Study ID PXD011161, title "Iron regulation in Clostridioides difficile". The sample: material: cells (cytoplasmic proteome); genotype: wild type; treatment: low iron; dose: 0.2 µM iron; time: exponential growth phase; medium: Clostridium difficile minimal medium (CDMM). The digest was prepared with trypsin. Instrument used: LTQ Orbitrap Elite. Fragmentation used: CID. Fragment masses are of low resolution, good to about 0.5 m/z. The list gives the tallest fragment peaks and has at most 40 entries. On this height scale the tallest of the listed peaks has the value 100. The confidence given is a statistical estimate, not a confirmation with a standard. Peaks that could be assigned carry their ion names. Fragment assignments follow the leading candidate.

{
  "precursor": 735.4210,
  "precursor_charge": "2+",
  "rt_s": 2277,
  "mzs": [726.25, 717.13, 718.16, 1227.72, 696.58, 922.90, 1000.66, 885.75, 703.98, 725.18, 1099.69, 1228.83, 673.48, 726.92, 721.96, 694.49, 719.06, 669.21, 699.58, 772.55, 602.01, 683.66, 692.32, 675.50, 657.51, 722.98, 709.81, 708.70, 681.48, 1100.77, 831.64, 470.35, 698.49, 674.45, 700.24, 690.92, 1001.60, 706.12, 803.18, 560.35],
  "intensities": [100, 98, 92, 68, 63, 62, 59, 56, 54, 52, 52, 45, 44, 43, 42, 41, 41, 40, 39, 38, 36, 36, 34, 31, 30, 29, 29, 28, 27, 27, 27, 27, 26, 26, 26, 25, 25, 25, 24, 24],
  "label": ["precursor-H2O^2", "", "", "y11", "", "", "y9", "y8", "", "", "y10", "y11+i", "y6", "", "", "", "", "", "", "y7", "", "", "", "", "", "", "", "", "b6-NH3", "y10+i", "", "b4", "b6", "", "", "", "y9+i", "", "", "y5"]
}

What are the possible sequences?
NKQVDIVINTPTK (confident)

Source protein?
Carbamoyl phosphate synthase large chain (carB1, A0AB74QDT2), residues 1004 to 1016 (other genes whose proteins hold it: 4).

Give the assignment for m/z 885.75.
m/z 885.75 is labelled y8, which refers to the last 8 residues (IVINTPTK), charge 1+.